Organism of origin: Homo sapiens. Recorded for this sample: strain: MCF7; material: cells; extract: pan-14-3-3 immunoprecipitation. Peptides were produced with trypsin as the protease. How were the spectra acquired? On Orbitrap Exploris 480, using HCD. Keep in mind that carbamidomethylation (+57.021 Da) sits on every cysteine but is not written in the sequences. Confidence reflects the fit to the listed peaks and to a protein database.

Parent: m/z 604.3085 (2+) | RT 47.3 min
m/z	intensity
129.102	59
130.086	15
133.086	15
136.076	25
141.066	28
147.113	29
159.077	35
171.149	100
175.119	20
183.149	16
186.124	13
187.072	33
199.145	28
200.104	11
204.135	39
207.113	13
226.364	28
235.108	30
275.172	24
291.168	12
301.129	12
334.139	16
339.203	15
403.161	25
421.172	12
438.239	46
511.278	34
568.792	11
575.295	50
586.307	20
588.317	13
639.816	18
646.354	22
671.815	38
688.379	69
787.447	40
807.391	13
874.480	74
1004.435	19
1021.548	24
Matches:
* ADFSVLHYAGK, 99%
Modifications: none
Theoretical neutral mass: 1206.6033 Da
Precursor error: -0.7 ppm
Explained intensity: 64%
Backbone bonds with an ion: 10 of 10
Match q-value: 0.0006
Protein match: Myosin-14 (MYH14, Q7Z406)
Protein positions: 592-602
Protein's organism: Homo sapiens
Specificity: one end was not made by the enzyme
Interpreted peaks: y1 147.113, y2 204.135, y3 275.172, y4 438.239, y5 575.295, y6 688.379, y7 787.447, y8 874.480, y9 1021.548, y9²⁺ 511.278, y10²⁺ 568.792, b2 187.072, b3 334.139, b4 421.172, y1-H2O 129.102, y1-NH3 130.086, y2-H2O 186.124, b4-H2O 403.161, a2 159.077, FS-CO internal 207.113, FS internal 235.108, HY internal 301.129, imm. Y 136.076